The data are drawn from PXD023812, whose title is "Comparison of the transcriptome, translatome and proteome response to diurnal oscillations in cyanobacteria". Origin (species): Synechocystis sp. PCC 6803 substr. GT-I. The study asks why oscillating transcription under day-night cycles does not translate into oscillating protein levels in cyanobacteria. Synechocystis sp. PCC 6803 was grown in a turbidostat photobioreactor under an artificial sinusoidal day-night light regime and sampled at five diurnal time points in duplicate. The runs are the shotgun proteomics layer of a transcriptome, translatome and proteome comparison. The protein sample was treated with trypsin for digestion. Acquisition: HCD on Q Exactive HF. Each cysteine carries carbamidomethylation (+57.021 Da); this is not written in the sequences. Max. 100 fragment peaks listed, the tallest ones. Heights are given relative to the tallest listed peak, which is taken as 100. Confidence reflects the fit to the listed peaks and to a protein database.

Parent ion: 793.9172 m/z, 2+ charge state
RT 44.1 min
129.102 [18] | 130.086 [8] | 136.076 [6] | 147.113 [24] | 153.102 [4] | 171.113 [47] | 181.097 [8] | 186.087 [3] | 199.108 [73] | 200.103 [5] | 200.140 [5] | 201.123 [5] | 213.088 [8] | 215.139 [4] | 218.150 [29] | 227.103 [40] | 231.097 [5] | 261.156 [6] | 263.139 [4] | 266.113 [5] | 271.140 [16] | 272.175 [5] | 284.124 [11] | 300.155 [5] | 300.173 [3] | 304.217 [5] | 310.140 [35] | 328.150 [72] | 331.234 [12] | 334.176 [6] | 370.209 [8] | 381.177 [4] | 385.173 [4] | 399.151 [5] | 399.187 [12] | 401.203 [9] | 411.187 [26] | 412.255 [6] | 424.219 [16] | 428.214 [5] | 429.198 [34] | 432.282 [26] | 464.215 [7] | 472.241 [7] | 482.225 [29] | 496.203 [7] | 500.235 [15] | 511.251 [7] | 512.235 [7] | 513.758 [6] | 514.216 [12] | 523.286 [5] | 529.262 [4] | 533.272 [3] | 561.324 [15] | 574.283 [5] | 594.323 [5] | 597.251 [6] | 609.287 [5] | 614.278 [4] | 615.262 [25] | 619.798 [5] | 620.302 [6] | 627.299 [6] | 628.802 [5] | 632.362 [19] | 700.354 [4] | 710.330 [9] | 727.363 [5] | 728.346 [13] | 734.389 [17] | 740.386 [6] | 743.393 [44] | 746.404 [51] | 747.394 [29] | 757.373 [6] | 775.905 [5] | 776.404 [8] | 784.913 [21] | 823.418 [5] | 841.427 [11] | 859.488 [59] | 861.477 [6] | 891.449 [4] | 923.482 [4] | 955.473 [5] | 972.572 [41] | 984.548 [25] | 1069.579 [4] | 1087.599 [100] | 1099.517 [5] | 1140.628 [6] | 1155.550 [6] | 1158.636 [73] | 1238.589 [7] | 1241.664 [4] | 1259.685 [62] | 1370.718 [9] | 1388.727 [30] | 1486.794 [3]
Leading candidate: TPETAN[Deamidated]LINAETLAK (prob. 99%)
PTMs: deamidation on N6; Chemical formula: C68H115N17O26; Monoisotopic mass: 1585.8199 Da; Error: -0.0 ppm; Explained intensity: 80%; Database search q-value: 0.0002; Protein match: D-3-phosphoglycerate dehydrogenase (serA, P73821); Location: 232-246; Stretches of unproven order: none
Fragment annotation:
129.102 y1-H2O+
130.086 y1-NH3+
147.113 y1+
171.113 a2+
181.097 b2-H2O+
186.087 int(NA)
199.108 b2+
200.140 y2-H2O+
201.123 y2-NH3+
213.088 int(ET-H2O)
215.139 int(TL)
218.150 y2+
227.103 int(PE)
231.097 int(ET)
300.155 a3+
310.140 b3-H2O+
328.150 b3+
331.234 y3+
399.187 int(PETA)
401.203 a4+
411.187 b4-H2O+
412.255 int(LINA)
428.214 int(INAE)
429.198 b4+
432.282 y4+
472.241 a5+
482.225 b5-H2O+
500.235 b5+
514.216 int(PETAN[Deamidated])
561.324 y5+
597.251 b6-H2O+
615.262 b6+
627.299 int(PETAN[Deamidated]L)
632.362 y6+
700.354 a7+
710.330 b7-H2O+
728.346 b7+
734.389 y14-H2O++
743.393 y14++
746.404 y7+
784.913 parent-H2O++
823.418 b8-H2O+
841.427 b8+
859.488 y8+
955.473 b9+
972.572 y9+
1069.579 y10-H2O+
1087.599 y10+
1140.628 y11-H2O+
1155.550 b11+
1158.636 y11+
1238.589 b12-H2O+
1241.664 y12-H2O+
1259.685 y12+
1370.718 y13-H2O+
1388.727 y13+